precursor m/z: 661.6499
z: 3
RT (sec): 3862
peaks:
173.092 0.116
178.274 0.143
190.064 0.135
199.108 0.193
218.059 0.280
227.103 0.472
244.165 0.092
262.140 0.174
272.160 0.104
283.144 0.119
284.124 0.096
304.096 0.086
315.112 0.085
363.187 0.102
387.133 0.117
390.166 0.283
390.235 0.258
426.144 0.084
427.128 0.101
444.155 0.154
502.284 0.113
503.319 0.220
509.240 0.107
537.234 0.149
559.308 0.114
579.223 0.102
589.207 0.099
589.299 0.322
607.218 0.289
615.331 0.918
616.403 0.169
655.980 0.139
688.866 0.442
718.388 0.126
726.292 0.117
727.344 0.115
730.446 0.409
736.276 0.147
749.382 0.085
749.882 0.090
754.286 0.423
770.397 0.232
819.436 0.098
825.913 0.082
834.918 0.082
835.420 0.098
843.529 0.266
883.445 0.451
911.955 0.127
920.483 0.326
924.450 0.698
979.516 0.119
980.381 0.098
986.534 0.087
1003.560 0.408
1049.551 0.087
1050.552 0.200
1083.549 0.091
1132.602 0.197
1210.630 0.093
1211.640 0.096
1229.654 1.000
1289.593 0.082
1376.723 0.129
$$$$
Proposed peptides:
- C[+57.0215]GPEYFPEC[+57.0215]LNLIKDK: firm
Chemical formula: C88H135N21O27S2
Precursor mass error: +0.1 ppm
Matched intensity: 76%
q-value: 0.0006
Residues whose order the peaks leave open: D15-K16
Fragment annotation:
a2	190.06
int. PE-CO	199.11
b2	218.06
int. PE	227.10
y2	262.14
int. GPE	284.12
b3	315.11
int. PEC[+57.0215]	387.13
int. PEY	390.17
y3	390.24
b4-H2O	426.14
b4	444.16
y8++	502.28
y4	503.32
int. PEYF	537.23
a5	579.22
b5-H2O	589.21
y14+++	589.30
b5	607.22
y10++	615.33
y5	616.40
prec-NH3+++	655.98
y11++	688.87
a6	726.29
int. PEC[+57.0215]LNL	727.34
y6	730.45
b6-H2O	736.28
b6	754.29
y12++	770.40
y13-H2O++	825.91
y13++	834.92
y13++ M+1	835.42
y7	843.53
y14++	883.45
y15++	911.96
b8	980.38
y8-NH3	986.53
y8	1003.56
y9	1132.60
y10-H2O	1211.64
y10	1229.65
y11	1376.72

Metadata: Proteins were cut into peptides with trypsin. Instrument: Orbitrap Fusion Lumos.